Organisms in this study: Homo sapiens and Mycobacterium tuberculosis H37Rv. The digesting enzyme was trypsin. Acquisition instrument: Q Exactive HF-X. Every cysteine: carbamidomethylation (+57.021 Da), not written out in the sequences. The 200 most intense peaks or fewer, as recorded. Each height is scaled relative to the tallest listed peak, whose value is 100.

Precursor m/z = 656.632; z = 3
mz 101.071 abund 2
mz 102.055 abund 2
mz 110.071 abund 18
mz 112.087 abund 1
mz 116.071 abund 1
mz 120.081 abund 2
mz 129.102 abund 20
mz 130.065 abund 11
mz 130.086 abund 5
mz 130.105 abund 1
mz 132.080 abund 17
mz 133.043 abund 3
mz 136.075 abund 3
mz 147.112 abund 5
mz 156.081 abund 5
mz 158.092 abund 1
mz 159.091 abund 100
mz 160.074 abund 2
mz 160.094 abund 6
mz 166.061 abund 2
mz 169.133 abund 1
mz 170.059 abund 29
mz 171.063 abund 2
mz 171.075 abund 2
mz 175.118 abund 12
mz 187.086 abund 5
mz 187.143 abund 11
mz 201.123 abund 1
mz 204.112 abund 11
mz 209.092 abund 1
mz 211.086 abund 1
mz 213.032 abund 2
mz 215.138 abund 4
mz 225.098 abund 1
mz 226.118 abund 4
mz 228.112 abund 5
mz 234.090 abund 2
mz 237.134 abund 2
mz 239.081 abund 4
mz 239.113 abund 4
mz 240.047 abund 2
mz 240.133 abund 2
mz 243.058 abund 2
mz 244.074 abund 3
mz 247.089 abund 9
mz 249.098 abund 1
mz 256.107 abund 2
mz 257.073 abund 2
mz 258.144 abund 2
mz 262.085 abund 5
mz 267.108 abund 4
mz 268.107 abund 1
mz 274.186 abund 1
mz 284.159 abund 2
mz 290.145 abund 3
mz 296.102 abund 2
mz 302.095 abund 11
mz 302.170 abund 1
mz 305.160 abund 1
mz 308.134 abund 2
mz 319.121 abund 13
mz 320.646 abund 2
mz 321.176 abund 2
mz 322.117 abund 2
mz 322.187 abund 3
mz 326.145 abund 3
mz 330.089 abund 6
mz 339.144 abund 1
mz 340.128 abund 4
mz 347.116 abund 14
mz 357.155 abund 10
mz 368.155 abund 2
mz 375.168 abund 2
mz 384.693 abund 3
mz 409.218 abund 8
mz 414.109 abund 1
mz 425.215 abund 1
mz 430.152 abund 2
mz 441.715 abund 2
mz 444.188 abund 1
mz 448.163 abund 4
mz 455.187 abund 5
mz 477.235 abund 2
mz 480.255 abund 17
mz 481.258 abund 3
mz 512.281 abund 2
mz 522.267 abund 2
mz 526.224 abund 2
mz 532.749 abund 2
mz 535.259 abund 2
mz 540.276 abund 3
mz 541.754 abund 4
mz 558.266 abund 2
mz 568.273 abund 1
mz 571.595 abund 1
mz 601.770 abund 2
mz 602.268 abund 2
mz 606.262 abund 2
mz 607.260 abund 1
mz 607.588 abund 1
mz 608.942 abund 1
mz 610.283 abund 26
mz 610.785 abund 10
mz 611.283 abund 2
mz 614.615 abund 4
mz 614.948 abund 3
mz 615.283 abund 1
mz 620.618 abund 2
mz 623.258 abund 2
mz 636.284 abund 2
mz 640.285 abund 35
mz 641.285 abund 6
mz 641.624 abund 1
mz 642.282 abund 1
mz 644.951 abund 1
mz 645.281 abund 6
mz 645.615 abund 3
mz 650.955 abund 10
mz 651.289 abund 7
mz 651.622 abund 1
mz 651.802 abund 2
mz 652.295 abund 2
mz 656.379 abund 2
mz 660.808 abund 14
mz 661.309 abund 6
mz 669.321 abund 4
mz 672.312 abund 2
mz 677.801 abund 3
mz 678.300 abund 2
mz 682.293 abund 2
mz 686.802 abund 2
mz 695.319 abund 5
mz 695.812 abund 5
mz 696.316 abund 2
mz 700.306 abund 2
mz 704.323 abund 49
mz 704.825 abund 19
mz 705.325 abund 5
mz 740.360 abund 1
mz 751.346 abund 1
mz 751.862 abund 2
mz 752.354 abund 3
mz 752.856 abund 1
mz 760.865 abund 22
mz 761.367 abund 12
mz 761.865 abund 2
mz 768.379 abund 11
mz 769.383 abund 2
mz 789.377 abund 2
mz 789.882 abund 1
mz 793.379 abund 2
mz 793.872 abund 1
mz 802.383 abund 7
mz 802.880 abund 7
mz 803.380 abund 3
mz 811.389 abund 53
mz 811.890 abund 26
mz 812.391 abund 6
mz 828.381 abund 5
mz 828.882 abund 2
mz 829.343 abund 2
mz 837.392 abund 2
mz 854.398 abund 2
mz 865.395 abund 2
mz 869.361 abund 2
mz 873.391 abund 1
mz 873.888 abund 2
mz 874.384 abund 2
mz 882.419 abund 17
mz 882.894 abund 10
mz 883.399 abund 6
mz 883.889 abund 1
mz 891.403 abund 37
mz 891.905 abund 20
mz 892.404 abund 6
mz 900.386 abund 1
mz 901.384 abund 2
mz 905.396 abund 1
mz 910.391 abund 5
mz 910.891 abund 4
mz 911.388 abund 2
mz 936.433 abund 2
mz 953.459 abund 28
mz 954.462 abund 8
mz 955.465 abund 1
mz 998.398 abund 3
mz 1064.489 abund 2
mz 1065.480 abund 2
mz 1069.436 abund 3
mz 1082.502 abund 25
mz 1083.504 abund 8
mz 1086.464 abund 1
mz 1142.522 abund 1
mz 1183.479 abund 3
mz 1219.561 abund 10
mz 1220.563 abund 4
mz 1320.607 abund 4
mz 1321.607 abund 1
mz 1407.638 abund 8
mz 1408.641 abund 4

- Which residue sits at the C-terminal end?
  The residue is arginine (R).

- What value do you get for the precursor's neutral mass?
  Subtract 1.00728 from the m/z and multiply the result by 3: 1966.874 Da.

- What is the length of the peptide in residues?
  16 residues long.

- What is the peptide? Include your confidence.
  WCTISTHEANKCASFR
Probability: 0.99
Other contenders: none close

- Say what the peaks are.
  y1 175.118, y2 322.187, y3 409.218, y4 480.255, y5 640.285, y5^2 320.646, y6 768.379, y6^2 384.693, y7 882.419, y7^2 441.715, y8 953.459, y8^2 477.235, y9 1082.502, y9^2 541.754, y10 1219.561, y10^2 610.283, y11 1320.607, y11^2 660.808, y12 1407.638, y12^2 704.323, y13^2 760.865, y14^2 811.389, y15^2 891.403, b2 347.116, b3 448.163, b9 1086.464, y1-NH3 158.092, y2-NH3 305.160, y5-NH3 623.258, y6-NH3 751.346, y7-NH3 865.395, y8-NH3 936.433, y9-H2O 1064.489, y9-NH3 1065.480, y9-H2O^2 532.749, y10-NH3^2 601.770, y11-H2O^2 651.802, y12-H2O^2 695.319, y12-NH3^2 695.812, y13-H2O^2 751.862, y13-NH3^2 752.354, y14-H2O^2 802.383, y15-NH3^2 882.894, b3-H2O 430.152, b10-NH3 1183.479, a2 319.121, p-NH3^3 650.955, internal TI-CO 187.143, internal IS 201.123, internal TI 215.138, internal CT-CO 234.090, internal TH 239.113, internal CT-H2O 244.074, internal HE-H2O 249.098, internal CT 262.085, internal HE 267.108, internal TIS-H2O 284.159, internal TIS 302.170, internal STH-H2O 308.134, internal STH 326.145, internal CTI-H2O 357.155, internal THE 368.155, internal CTI 375.168, internal STHE 455.187, E immonium 102.055, H immonium 110.071, R-NH3 immonium 112.087, F immonium 120.081, C(cam) immonium 133.043, W immonium 159.091, W immonium+i 160.094, y4+i 481.258, y10-NH3^2+i 602.268, y10^2+i 610.785, y10^2+2i 611.283, y5+i 641.285, p-NH3^3+i 651.289, p-NH3^3+2i 651.622, y11^2+i 661.309, y12-NH3^2+i 696.316, y12^2+i 704.825, y12^2+2i 705.325, y13-NH3^2+i 752.856, y13^2+i 761.367, y13^2+2i 761.865, y6+i 769.383, y14-H2O^2+i 802.880, y14-H2O^2+2i 803.380, y14^2+i 811.890, y14^2+2i 812.391, y15-NH3^2+i 883.399, y15^2+i 891.905, y15^2+2i 892.404, y8+i 954.462, y8+2i 955.465, y9+i 1083.504, y10+i 1220.563, y11+i 1321.607, y12+i 1408.641

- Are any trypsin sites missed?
  The chain stayed uncut after K11, which makes 1.

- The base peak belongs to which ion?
  m/z: 159.091 | Ion: W immonium | Description: the immonium ion of tryptophan